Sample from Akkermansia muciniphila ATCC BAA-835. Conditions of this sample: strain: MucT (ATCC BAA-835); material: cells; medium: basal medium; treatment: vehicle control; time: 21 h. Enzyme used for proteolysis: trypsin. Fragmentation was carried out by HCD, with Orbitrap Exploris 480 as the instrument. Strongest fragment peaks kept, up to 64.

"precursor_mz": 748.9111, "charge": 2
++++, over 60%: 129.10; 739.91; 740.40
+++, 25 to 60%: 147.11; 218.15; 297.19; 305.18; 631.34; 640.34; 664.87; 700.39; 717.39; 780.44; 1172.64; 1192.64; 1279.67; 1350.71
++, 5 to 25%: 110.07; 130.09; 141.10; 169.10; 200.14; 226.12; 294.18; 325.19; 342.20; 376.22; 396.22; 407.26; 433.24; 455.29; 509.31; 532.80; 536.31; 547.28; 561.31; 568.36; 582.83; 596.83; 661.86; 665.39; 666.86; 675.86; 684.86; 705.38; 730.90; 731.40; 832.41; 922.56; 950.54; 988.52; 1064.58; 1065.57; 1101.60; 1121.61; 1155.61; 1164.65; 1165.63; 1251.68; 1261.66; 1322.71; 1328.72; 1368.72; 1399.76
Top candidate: PAGVAIRDGINGASAK [0.99]
PTMs: none
Molecular formula: C63H109N21O21
Theoretical neutral mass: 1495.8107 Da
Share of listed intensity explained: 87%
Cleavages seen: 14 of 15
Protein match: Sulfatase (Amuc_0121, B2ULS2)
Organism: Akkermansia muciniphila
Measured neutral mass: 1495.808 Da
Peptide ends: one end was not made by the enzyme
Residues the ladder does not order: G9-I10
Ions assigned: 740.40 [precursor-NH3++], 739.91 [precursor-H2O++], 129.10 [y1-H2O], 305.18 [y3], 147.11 [y1], 1192.64 [b13], 218.15 [y2], 631.34 [b14-H2O++], 664.87 [y14++], 1172.64 [y12], 700.39 [y15++], 780.44 [b8], 1350.71 [b15], 1279.67 [b14], 640.34 [b14++], 297.19 [a4], 717.39 [y8], 950.54 [b10], 226.12 [b3], 325.19 [b4], 1064.58 [b11], 547.28 [y6], 1164.65 [a13], 169.10 [b2], 130.09 [y1-NH3], 396.22 [b5], 433.24 [y5], 141.10 [a2], 561.31 [b12++], 596.83 [b13++], 666.86 [b15-H2O++], 988.52 [y10], 1322.71 [a15], 1121.61 [b12], 1328.72 [y14], 1101.60 [y11], 832.41 [y9], 675.86 [b15++], 376.22 [y4], 1155.61 [y12-NH3], 1251.68 [a14], 1399.76 [y15], 200.14 [y2-H2O], 509.31 [b6], 1261.66 [b14-H2O], 532.80 [b11++]